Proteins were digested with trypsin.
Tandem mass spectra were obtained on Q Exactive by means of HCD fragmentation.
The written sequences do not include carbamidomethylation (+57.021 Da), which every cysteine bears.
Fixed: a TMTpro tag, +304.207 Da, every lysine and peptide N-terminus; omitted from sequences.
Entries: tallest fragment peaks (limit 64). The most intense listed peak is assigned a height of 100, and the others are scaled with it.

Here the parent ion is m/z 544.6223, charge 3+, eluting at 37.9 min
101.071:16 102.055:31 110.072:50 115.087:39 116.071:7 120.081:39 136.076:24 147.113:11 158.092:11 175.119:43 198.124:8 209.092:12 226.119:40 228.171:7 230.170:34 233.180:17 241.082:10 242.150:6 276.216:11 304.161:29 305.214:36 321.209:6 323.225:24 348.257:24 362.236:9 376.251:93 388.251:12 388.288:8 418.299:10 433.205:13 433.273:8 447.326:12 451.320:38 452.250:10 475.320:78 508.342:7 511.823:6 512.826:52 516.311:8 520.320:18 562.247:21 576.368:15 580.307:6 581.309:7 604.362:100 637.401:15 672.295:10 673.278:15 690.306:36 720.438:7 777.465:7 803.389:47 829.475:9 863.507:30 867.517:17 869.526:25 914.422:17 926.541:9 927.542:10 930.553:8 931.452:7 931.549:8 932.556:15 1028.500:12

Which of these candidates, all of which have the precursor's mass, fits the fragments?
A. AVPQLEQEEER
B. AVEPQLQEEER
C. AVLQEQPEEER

Option B.

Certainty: secure, 99%
Peak assignments:
175.119,y_1
304.161,y_2
433.205,y_3
562.247,y_4
690.306,y_5
803.389,y_6
931.452,y_7
1028.500,y_8
376.251,b_1
475.320,b_2
604.362,b_3
829.475,b_5
158.092,y_1-17
672.295,y_5-18
673.278,y_5-17
914.422,y_7-17
348.257,a_1
447.326,a_2
576.368,a_3
198.124,internal PQ-28
226.119,internal PQ
242.150,internal QL
101.071,immonium Q
102.055,immonium E
305.214,whole tag